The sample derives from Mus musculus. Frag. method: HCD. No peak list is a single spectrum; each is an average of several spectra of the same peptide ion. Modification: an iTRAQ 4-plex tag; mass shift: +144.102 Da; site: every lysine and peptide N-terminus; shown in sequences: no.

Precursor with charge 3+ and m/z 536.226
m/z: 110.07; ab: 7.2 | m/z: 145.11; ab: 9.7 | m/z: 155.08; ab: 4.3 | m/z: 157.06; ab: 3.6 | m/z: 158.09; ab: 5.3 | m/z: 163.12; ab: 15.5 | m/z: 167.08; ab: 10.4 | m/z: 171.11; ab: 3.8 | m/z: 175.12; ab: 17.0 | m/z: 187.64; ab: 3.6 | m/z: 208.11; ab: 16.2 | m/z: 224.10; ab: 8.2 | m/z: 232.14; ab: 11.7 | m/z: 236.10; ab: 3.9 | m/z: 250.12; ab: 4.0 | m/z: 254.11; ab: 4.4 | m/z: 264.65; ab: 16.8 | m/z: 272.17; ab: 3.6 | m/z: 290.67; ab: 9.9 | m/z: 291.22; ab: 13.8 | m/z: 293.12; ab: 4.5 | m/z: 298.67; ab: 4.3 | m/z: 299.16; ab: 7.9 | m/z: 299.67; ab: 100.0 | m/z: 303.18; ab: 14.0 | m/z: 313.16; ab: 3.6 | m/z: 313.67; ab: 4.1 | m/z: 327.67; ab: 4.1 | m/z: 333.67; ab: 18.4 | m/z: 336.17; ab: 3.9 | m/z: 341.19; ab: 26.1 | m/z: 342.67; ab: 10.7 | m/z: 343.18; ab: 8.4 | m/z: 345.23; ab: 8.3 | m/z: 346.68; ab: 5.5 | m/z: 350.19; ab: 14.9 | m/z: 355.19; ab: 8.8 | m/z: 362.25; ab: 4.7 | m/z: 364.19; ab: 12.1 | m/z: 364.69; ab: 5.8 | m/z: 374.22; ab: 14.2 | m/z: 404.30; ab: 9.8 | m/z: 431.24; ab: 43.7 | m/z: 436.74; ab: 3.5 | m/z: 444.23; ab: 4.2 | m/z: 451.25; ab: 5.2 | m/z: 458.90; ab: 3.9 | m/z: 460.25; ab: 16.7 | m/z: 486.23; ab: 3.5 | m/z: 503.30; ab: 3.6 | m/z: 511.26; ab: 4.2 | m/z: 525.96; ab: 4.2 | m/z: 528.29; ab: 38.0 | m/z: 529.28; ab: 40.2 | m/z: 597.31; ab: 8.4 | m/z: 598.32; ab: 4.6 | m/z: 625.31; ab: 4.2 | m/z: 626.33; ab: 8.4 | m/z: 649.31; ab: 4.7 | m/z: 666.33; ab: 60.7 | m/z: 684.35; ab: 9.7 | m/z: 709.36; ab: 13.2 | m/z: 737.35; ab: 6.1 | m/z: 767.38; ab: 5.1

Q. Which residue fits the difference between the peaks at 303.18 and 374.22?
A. Peak-to-peak difference 71.04; matches alanine (A), residue mass 71.04.

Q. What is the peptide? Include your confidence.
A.
* SLDS[Phospho]PTSS[Phospho]PGAGAR, probability 95%

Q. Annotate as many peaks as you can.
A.
  175.12 y1
  303.18 y3
  374.22 y4
  431.24 y5
  528.29 y6
  264.65 y6(2+)
  232.14 b1
  345.23 b2
  460.25 b3
  158.09 y1-NH3
  511.26 y6-NH3
  597.31 y7-H3PO4
  299.16 y7-H3PO4(2+)
  684.35 y8-H3PO4
  342.67 y8-H3PO4(2+)
  529.28 b4-H3PO4
  626.33 b5-H3PO4
  145.11 cleaved tag
  343.18 y8-H3PO4(2+) isotope